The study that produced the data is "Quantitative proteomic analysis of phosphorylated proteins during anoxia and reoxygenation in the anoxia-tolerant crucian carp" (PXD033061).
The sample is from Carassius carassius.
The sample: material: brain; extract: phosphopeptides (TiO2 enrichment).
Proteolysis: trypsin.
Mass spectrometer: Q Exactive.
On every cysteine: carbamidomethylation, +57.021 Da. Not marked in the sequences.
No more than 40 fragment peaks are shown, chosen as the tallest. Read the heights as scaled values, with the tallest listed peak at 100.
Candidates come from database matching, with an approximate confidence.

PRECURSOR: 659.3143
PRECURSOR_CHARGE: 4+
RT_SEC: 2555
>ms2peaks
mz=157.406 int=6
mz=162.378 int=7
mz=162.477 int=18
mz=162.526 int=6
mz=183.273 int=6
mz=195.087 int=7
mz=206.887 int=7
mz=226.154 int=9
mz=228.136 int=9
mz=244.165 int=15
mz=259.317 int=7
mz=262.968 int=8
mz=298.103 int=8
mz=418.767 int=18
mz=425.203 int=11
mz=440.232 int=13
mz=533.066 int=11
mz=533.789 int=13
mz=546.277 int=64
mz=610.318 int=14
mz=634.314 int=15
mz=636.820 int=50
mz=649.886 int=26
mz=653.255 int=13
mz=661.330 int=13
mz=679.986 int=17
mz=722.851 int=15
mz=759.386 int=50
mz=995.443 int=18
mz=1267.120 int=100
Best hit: FRGGQVNLDMEDHRDEDFTKPK [60%]; else something else [40%]
Neutral mass: 2633.228 Da
Fragment matches: 244.165 y2, 636.820 y10^2, 995.443 y16^2, 546.277 b5, 759.386 b7, 226.154 y2-18